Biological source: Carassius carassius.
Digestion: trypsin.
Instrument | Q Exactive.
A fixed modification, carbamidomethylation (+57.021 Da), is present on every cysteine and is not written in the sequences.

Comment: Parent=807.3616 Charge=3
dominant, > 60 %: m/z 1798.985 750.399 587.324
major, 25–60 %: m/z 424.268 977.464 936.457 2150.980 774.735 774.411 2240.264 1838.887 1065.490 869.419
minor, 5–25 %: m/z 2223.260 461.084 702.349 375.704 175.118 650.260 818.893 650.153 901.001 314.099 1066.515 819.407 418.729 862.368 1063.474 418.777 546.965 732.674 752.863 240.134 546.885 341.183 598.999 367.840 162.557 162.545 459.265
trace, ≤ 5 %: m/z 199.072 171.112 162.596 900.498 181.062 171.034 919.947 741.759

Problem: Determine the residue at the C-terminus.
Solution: R, arginine.

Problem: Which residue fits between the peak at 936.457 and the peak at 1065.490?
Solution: They sit 129.033 apart, and that matches glutamate (E) (residue mass 129.043).

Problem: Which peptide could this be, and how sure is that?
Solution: GLS(+79.97)EDTTDQSLKESFDGAVNAR - firm, 99%

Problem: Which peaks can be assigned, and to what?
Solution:
| m/z | ion |
|---|---|
| 171.11 | b2 |
| 175.12 | y1 |
| 240.13 | b3-H3PO4 |
| 459.27 | y4 |
| 587.32 | y6 |
| 702.35 | y7 |
| 752.86 | y14-NH3^2 |
| 818.89 | y15^2 |
| 869.42 | y16^2 |
| 919.95 | y17^2 |
| 936.46 | y9 |
| 977.46 | y18^2 |
| 1065.49 | y10 |
| 1838.89 | y17 |

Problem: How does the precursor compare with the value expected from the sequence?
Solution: With a calculated m/z of 807.3586, the error comes to +3.7 ppm.